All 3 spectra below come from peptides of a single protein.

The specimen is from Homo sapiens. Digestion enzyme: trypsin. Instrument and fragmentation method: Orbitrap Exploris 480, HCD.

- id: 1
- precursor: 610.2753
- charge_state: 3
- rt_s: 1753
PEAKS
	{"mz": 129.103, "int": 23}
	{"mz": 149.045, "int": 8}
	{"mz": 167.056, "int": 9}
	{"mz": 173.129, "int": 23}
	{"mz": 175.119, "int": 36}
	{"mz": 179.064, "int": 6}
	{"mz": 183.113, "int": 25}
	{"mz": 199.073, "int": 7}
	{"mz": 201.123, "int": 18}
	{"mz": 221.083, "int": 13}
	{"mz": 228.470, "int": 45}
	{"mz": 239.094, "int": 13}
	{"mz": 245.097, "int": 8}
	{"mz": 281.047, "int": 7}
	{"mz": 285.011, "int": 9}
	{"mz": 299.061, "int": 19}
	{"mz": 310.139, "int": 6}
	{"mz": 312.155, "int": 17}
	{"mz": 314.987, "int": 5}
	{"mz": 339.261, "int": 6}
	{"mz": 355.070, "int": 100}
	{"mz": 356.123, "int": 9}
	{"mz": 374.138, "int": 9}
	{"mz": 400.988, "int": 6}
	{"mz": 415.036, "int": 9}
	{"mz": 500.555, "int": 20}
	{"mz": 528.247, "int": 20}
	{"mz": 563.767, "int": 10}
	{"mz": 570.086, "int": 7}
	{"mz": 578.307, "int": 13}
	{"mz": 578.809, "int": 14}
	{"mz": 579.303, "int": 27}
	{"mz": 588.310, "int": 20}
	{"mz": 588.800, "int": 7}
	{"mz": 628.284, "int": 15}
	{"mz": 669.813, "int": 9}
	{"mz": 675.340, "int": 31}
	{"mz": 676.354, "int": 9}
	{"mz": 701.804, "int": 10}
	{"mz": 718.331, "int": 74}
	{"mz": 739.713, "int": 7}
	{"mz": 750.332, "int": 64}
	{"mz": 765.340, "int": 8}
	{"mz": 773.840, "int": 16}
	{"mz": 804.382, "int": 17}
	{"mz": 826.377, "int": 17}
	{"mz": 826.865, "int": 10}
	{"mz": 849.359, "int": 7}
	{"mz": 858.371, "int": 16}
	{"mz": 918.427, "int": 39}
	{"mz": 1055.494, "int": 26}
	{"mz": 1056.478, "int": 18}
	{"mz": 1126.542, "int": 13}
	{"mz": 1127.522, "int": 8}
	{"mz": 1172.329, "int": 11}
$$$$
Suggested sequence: ISEPM(ox)EAHNEGSNLER, 98%
Annotation:
y13-CH4SO(2+)	718.331
y13(2+)	750.332
y8	918.427
y1	175.119
y6	675.340
y9	1055.494
b2-H2O	183.113
a2	173.129
y9(2+)	528.247
y13(3+)	500.555
b2	201.123
b3-H2O	312.155
y7	804.382
y15(2+)	858.371
y11(2+)	628.284
y12(2+)	701.804
y10(2+)	563.767
internal EPM(ox)	374.138
y15-H2O(2+)	849.359

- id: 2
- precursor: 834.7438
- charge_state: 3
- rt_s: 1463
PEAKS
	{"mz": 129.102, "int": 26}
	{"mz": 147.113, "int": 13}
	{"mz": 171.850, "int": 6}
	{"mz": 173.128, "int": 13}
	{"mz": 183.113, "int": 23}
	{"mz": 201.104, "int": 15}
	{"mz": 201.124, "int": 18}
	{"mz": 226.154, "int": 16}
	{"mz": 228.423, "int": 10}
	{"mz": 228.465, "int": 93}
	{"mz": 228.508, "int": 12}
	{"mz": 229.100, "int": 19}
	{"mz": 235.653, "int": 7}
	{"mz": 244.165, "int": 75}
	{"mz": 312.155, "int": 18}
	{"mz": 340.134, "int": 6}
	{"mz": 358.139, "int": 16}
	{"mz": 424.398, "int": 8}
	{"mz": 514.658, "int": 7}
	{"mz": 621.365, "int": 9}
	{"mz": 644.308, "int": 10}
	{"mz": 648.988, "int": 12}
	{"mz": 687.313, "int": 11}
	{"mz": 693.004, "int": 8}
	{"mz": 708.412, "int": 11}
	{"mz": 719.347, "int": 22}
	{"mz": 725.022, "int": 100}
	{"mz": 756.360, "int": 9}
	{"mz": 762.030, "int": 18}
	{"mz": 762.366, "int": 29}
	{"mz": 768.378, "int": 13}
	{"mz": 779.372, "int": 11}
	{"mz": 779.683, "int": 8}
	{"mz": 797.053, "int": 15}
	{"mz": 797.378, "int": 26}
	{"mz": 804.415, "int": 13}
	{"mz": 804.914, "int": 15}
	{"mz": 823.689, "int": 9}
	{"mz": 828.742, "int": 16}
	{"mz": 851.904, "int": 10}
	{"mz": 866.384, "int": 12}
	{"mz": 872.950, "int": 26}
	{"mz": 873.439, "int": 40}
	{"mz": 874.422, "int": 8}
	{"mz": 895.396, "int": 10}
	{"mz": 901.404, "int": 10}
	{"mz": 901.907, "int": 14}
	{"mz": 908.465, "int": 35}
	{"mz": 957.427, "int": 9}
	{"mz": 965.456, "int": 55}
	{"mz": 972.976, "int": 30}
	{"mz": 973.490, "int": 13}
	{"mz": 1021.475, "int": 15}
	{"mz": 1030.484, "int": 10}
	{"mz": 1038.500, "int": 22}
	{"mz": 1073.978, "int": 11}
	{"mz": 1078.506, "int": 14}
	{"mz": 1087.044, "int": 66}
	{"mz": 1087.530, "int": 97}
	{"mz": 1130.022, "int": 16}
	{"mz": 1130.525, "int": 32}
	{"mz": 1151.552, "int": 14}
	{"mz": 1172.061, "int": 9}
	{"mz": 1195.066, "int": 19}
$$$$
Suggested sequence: ISEPMEAHNEGSNLERHQAKPK, 99%
Annotation:
y19(3+)	725.022
y2	244.165
y19(2+)	1087.044
y16(2+)	908.465
b20(2+)+i	1130.525
y17(2+)	972.976
y15(2+)	872.950
y1-H2O	129.102
b2-H2O	183.113
y18(2+)	1038.500
y21(2+)	1195.066
b3-H2O	312.155
b2	201.124
p-H2O(3+)	828.742
y2-H2O	226.154
b20(2+)	1130.022
y14(2+)+i	804.914
b18-H2O(2+)	1021.475
y21(3+)	797.053
y20(2+)	1151.552
y19-NH3(2+)	1078.506
y14(2+)	804.415
y1	147.113
a2	173.128
b6	687.313
y6	708.412
b8	895.396
b18(2+)	1030.484
b17-H2O(2+)	957.427

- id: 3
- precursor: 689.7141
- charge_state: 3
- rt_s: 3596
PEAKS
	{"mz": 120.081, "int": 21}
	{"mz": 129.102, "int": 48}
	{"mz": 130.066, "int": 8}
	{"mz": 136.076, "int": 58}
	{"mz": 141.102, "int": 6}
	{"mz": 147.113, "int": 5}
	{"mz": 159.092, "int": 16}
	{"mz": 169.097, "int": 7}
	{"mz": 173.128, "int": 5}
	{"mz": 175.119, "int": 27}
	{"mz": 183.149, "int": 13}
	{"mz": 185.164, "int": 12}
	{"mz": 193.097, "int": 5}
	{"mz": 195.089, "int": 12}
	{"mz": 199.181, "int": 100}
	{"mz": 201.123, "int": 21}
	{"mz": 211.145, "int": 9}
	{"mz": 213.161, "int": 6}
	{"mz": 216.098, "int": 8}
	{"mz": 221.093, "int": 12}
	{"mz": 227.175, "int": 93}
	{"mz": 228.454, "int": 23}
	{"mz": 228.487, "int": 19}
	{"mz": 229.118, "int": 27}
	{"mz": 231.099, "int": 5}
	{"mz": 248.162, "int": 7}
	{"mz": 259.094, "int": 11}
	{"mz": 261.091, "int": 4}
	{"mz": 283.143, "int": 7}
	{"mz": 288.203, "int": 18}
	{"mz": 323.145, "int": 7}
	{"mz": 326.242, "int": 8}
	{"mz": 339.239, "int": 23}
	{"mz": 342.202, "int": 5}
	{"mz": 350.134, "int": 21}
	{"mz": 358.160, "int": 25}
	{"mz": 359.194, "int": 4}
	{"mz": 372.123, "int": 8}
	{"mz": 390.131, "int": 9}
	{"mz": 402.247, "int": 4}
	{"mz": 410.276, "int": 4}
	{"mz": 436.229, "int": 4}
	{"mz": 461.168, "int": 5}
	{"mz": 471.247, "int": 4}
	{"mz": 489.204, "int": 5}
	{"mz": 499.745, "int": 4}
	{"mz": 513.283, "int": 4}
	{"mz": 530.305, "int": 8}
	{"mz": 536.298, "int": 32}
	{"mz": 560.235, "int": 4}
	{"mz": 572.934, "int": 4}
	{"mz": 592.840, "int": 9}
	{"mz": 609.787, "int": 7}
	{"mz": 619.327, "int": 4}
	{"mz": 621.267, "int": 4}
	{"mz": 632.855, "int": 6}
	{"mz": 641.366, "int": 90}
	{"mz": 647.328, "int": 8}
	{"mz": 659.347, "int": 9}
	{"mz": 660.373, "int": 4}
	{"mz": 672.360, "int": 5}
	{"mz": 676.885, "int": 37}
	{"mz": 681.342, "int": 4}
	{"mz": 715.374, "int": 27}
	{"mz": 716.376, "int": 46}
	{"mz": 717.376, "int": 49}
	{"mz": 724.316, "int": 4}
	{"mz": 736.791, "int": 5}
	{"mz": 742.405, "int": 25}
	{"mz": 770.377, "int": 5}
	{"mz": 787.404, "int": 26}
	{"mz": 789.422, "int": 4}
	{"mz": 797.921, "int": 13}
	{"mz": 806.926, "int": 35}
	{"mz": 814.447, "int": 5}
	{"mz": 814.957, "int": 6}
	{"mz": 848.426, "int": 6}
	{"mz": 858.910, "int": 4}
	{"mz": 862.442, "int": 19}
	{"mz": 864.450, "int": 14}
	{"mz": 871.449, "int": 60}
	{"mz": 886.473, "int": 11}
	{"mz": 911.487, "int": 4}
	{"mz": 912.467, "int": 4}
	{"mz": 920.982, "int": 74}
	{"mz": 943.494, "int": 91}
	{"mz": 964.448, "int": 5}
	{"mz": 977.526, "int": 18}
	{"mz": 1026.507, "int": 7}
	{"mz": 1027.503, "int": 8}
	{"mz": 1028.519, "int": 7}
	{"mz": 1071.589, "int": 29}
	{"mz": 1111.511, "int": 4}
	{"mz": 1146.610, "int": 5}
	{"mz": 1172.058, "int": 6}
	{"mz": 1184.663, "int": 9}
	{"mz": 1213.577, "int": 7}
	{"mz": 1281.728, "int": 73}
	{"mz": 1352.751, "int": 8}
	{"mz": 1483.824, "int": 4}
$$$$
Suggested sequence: ILVEEMAPLKGVQEQQVR, 99%
Annotation:
a2	199.181
b2	227.175
y8	943.494
y11(2+)	641.366
y16(2+)	920.982
y11	1281.728
y15(2+)	871.449
y12(2+)	676.885
y14(2+)	806.926
y9(2+)	536.298
y9	1071.589
internal VE	229.118
y1	175.119
b6	715.374
y6	787.404
internal VEE	358.160
y13(2+)	742.405
internal PLK	339.239
internal VE-CO	201.123
y15-H2O(2+)	862.442
y17(2+)	977.526
y14-H2O(2+)	797.921
internal PL-CO	183.149
internal LV-CO	185.164
y7	886.473
internal EE	259.094
y5	659.347
internal EEM	390.131
internal PL	211.145
y10(2+)	592.840
y10	1184.663
y12	1352.751
y4	530.305
b3	326.242
internal EEM-H2O	372.123
internal AP	169.097
internal LV	213.161
y11-NH3(2+)	632.855
internal AP-CO	141.102
internal LVE	342.202
y6-NH3	770.377
internal VEEM	489.204
internal EE-CO	231.099
internal EEMA	461.168
internal EM	261.091
internal LVEE	471.247
y3	402.247
y16-NH3(2+)	912.467
internal APLK	410.276

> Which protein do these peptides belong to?
Zinc finger and SCAN domain-containing protein 26 (ZSCAN26, Q16670).

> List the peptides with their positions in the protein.
ILVEEMAPLKGVQEQQVR (149-166), ISEPMEAHNEGSNLER (205-220), ISEPMEAHNEGSNLERHQAKPK (205-226).

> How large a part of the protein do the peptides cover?
The peptides include 40 of the 478 residues of the protein (8%).